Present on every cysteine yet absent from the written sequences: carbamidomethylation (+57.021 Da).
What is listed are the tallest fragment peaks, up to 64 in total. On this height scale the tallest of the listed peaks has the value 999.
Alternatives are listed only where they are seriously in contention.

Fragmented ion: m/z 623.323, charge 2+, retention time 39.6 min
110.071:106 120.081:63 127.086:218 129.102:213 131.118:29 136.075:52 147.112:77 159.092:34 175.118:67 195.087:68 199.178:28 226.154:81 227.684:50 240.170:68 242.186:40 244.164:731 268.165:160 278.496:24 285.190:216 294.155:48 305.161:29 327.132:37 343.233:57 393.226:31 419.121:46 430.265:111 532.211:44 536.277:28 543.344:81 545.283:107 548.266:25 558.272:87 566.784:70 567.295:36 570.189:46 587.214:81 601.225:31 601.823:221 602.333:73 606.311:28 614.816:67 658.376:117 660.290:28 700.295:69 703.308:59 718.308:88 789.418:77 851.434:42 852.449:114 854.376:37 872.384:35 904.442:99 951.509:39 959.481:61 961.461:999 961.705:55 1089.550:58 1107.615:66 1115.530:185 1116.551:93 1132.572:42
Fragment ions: 147.112 y(1); 244.164 y(2); 343.233 y(3); 430.265 y(4); 543.344 y(5); 658.376 y(6); 789.418 y(7); 904.442 y(8); 961.461 y(9); 1132.572 y(10); 566.784 y(10)^2; 285.190 b(2); 703.308 b(6); 129.102 y(1)-H2O; 226.154 y(2)-H2O; 1115.530 y(10)-NH3; 558.272 y(10)-NH3^2; 268.165 b(2)-NH3; 614.816 p-NH3^2; 419.121 GDMD internal
Sequence: IK(carb)GDMDISVPK
Estimated confidence: 0.85
Mods: carbamylation on K2
Molecular formula: C53H92N14O18S
Monoisotopic mass: 1244.6435 Da
Share of listed intensity explained: 59%
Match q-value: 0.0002
From protein: Neuroblast differentiation-associated protein AHNAK (AHNAK, Q09666)
Species: Homo sapiens
Measured neutral mass: 1244.631 Da

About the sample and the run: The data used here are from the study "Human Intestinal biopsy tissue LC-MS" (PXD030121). The sample was prepared from Homo sapiens. The proteins had been digested by trypsin. Which instrument and fragmentation? Orbitrap Exploris 480 and HCD.